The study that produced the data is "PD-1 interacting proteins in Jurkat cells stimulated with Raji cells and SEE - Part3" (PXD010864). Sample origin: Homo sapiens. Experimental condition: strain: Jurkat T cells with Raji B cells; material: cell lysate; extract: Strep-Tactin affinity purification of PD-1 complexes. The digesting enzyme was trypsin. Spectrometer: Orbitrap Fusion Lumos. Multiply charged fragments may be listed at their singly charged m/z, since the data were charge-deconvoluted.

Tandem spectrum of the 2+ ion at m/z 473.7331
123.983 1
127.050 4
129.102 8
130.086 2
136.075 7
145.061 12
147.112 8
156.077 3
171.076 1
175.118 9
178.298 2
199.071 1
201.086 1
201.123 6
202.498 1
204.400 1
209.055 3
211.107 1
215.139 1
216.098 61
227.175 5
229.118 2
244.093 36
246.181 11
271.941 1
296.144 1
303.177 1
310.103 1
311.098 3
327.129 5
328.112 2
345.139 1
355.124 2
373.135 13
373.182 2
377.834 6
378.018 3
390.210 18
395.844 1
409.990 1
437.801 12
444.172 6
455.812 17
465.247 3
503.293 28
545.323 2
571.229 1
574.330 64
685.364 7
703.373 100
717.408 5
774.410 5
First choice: [+57.0215]-DAEALSQR (confidence 55%) or D[+57.0215]AEALSQR (confidence 35%)
Organism: Homo sapiens | Observed mass: 945.452 Da
Peak annotations (top candidate): y(1) at 175.118, y(2) at 303.177, y(3) at 390.210, y(4) at 503.293, y(5) at 574.330, y(6) at 703.373, y(7) at 774.410, b(2) at 244.093, b(3) at 373.135, b(4) at 444.172, y(3)-NH3 at 373.182, y(6)-H2O at 685.364, b(3)-H2O at 355.124, a(1) at 145.061, a(2) at 216.098, a(3) at 345.139, internal-AE at 201.086, internal-LS at 201.123